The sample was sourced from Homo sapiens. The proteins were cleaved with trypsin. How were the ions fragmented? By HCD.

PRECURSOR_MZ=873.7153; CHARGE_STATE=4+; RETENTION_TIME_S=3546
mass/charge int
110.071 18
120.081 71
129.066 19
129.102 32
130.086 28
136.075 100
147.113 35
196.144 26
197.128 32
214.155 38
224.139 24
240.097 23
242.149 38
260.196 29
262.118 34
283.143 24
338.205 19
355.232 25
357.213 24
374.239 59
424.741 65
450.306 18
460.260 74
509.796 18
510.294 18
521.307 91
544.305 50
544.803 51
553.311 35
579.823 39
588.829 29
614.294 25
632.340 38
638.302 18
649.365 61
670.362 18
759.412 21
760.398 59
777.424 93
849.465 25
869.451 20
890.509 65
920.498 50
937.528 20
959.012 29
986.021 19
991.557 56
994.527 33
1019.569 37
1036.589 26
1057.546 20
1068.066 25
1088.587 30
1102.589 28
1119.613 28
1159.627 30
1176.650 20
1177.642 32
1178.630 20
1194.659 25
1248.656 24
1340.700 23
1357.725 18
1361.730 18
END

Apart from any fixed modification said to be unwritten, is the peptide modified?
None to report.

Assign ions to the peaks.
147.113 is y1; 260.196 is y2; 374.239 is y3; 521.307 is y4; 649.365 is y5; 777.424 is y6; 890.509 is y7; 991.557 is y8; 1119.613 is y9; 1248.656 is y10; 1361.730 is y11; 959.012 is y16++; 994.527 is y17++; 1068.066 is y18++; 242.149 is b2; 355.232 is b3; 937.528 is b8; 1036.589 is b9; 1194.659 is b11; 1357.725 is b12; 129.102 is y1-H2O; 130.086 is y1-NH3; 357.213 is y3-NH3; 632.340 is y5-NH3; 760.398 is y6-NH3; 1102.589 is y9-NH3; 986.021 is y17-NH3++; 224.139 is b2-H2O; 338.205 is b3-NH3; 450.306 is b4-H2O; 849.465 is b7-NH3; 424.741 is b7-H2O++; 920.498 is b8-NH3; 460.260 is b8-H2O++; 1019.569 is b9-NH3; 509.796 is b9-H2O++; 553.311 is b10-H2O++; 1176.650 is b11-H2O; 1177.642 is b11-NH3; 588.829 is b11-H2O++; 1340.700 is b12-NH3; 670.362 is b12-H2O++; 1057.546 is b19-NH3++; 214.155 is a2; 869.451 is parent-NH3++++; 129.066 is int(AG); 262.118 is int(FN); 110.071 is imm. H; 120.081 is imm. F; 136.075 is imm. Y; 510.294 is b9-H2O++ isotope

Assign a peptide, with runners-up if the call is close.
QLLLFHNAVSAYFAGNQKQLEQTLQQFNIK
Est. probability: 0.99
Other possibilities: none found

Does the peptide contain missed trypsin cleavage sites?
1 altogether: after K18.

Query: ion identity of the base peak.
m/z 136.075: imm. Y, the immonium ion of tyrosine.

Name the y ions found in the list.
y1, y2, y3, y4, y5, y6, y7, y8, y9, y10, y11, y16, y17 and y18.

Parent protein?
Arfaptin-2 (ARFIP2, P53365), residues 297 to 326.